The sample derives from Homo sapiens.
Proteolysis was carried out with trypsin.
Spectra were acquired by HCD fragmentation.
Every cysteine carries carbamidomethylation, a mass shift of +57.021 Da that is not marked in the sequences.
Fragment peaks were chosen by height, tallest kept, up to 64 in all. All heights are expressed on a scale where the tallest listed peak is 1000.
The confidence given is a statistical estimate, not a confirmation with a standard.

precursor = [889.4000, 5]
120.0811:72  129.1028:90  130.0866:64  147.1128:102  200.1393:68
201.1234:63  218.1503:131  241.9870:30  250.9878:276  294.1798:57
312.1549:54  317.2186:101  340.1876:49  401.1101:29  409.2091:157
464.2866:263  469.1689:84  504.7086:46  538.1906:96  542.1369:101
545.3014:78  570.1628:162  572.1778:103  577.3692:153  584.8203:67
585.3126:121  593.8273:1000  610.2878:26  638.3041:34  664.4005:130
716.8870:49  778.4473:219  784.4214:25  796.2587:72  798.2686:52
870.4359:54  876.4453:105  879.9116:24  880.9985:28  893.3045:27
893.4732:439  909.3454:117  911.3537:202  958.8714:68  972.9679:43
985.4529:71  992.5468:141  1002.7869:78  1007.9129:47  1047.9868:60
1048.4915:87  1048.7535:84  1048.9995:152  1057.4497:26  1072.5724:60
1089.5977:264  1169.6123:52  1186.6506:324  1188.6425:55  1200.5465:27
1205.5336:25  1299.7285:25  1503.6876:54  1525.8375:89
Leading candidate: [Acetyl]-MFFWCACCLMVAWRVSASDAEHCPELPPVDNSIFVAK [0.90]
PTMs: acetylation on the N-terminus
Chemical formula: C198H292N50O55S6
Monoisotopic mass: 4441.9913 Da
Cleavages seen: 13 of 36
Explained peaks: y11^2 = 593.83, y8 = 893.47, y11 = 1186.65, y10 = 1089.60, y4 = 464.29, y7 = 778.45, int. PPVD = 409.21, y5 = 577.37, y9 = 992.55, y2 = 218.15, y6 = 664.40, y11-17^2 = 585.31, y8-17 = 876.45, y1 = 147.11, y3 = 317.22, y1-18 = 129.10, y14 = 1525.84, b25^3 = 1048.75, y10^2 = 545.30, Imm-F = 120.08, y2-18 = 200.14, y11-18^2 = 584.82, y1-17 = 130.09, y2-17 = 201.12, y10-17 = 1072.57, int. PPV = 294.18, int. PVD = 312.15, y11-17 = 1169.61, int. PEL = 340.19, int. PPVDNS = 610.29, y12 = 1299.73